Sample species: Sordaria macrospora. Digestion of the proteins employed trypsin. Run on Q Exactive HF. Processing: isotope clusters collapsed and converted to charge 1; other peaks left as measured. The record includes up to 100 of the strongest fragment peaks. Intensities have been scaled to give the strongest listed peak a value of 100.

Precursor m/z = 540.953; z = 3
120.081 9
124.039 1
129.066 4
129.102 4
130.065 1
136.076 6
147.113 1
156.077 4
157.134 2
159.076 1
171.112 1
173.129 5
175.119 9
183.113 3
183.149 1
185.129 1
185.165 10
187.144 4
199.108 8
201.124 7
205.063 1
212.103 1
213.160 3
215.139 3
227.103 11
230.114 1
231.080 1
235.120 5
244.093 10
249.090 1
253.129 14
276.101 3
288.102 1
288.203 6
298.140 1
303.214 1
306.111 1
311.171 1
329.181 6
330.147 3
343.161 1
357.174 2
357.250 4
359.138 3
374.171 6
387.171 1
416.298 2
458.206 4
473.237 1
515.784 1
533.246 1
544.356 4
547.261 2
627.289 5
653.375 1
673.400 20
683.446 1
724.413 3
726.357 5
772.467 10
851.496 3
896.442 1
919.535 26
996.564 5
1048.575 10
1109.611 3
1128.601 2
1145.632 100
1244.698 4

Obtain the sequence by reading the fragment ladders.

Precursor (3+) at m/z 540.953: neutral mass 1619.837 Da.

With water plus a proton (19.018) as the starting point, the y ladder from the C-terminus reads:
y1 175.119: +156.101 = R
y2 303.214: +128.095 = K
y3 416.298: +113.084 = L/I
y4 544.356: +128.058 = Q
y5 673.400: +129.044 = E
y6 772.467: +99.067 = V
y7 919.535: +147.068 = F
y8 1048.575: +129.040 = E
y9 1145.632: +97.057 = P
y10 1244.698: +99.066 = V
Final y -> MH+: 376.15 = an open gap

b fragments, read from the N-terminus, starting with one proton (1.007):
b(n) 129.066: +128.059 = a gap that could be Q, or A + G
b(n) 276.101: +147.035 = M(+15.99)

Joining the ladders at b 276.101 and y 1244.698: 101.05 = T

That gives [128.059]M(ox)TVPEFVEQLKR; these steps do not settle the rest. L = Leu or Ile.

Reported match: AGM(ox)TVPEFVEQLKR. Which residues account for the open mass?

AG weighs 128.059, for the gap of 128.059.
Peptide mass: 1619.834 Da (calculated).

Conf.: confident, 99%
Fragment matches:
y1 +R 175.119
y2 +K 303.214
y3 +L 416.298
y4 +Q 544.356
y5 +E 673.400
y6 +V 772.467
y7 +F 919.535
y8 +E 1048.575
y9 +P 1145.632
y10 +V 1244.698
b2 +AG 129.066
b3 +M(ox) 276.101
y8-H2O++ 515.784
y9-NH3 1128.601
b3-CH4SO 212.103
b4-H2O 359.138
b5-H2O 458.206
internal TV-CO 173.129
internal TV-H2O 183.113
internal PE-CO 199.108
internal TV 201.124
internal GM(ox) 205.063
internal PE 227.103
internal M(ox)T-H2O 231.080
internal M(ox)T 249.090
internal GM(ox)T-H2O 288.102
internal GM(ox)T 306.111
internal VEQ 357.174
internal PEF 374.171
internal VPEF 473.237
immonium F 120.081